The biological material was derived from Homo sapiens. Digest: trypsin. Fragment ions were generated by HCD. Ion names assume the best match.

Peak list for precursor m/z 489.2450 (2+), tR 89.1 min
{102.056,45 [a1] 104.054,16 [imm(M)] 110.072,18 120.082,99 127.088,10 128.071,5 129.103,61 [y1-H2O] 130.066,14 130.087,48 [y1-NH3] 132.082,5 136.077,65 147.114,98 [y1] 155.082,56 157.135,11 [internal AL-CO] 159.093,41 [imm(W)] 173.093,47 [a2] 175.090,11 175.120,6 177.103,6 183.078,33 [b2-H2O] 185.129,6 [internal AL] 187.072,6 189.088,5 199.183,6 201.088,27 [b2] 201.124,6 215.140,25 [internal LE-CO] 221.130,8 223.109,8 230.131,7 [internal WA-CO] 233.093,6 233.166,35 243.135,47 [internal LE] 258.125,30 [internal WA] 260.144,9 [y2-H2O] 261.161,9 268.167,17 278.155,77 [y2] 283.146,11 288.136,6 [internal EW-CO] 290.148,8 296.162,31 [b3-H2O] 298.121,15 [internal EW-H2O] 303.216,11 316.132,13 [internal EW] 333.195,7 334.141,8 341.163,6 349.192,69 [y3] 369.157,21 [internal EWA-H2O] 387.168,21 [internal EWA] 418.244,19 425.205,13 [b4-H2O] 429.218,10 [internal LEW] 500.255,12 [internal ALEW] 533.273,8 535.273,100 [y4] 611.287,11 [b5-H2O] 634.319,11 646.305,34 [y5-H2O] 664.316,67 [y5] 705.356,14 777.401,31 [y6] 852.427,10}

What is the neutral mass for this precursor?
976.475 Da, i.e. (m/z − 1.00728) × 2.

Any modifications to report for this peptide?
No, none to report.

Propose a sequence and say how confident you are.
EALEWAMK
Assignment confidence: 0.99

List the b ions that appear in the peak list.
b2.

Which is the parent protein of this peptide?
Protein transport protein Sec16B (SEC16B, Q96JE7), residues 456 to 463.

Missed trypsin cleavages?
Missed cleavages: none.

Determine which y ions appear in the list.
y1, y2, y3, y4, y5 and y6.